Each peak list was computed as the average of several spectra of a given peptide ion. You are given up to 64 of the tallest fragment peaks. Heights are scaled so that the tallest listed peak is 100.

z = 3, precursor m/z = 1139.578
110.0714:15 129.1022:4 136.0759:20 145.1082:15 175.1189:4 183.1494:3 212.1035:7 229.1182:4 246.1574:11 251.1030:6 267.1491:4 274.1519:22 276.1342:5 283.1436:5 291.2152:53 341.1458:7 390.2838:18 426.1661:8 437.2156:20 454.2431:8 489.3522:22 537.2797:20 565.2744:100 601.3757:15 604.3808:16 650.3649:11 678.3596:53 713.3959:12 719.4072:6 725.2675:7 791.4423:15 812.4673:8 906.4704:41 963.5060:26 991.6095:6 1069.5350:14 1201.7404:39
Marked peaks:
m/z 110.0714: immonium H
m/z 136.0759: immonium Y
m/z 145.1082: cleaved tag
m/z 212.1035: int. PN
m/z 229.1182: int. ID
m/z 246.1574: a1
m/z 274.1519: b1
m/z 276.1342: int. FQ
m/z 291.2152: y1
m/z 341.1458: int. PNE
m/z 390.2838: y2
m/z 426.1661: int. DYF
m/z 437.2156: b2
m/z 489.3522: y3
m/z 537.2797: a3
m/z 565.2744: b3
m/z 601.3757: y8++
m/z 604.3808: y4
m/z 650.3649: a4
m/z 678.3596: b4
m/z 713.3959: int. PLK[iTRAQ4plex]DD
m/z 719.4072: y5
m/z 725.2675: int. PNEC[Carbamidomethyl]SH
m/z 791.4423: b5
m/z 812.4673: int. PLK[iTRAQ4plex]DDV
m/z 906.4704: b6
m/z 963.5060: y14++
m/z 991.6095: y6
m/z 1069.5350: b7
m/z 1201.7404: y8
Assignment: [iTRAQ4plex]-EYQIIDYFFQPNEC[Carbamidomethyl]SHPLK[iTRAQ4plex]DDVVK[iTRAQ4plex]
Match confidence: almost certain, 99%
Also possible: none found
Mods: an iTRAQ 4-plex tag on the N-terminus, carbamidomethylation on C14, an iTRAQ 4-plex tag on K19 and an iTRAQ 4-plex tag on K24 | Monoisotopic mass: 3415.7124 Da | Intensity explained: 95% | Bonds covered: 15 of 23 | Order not fixed by the main ion series: F8-Q10, P11-H16, P17-L18

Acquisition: The analysed material came from Plasmodium falciparum. Fragmentation technique: HCD.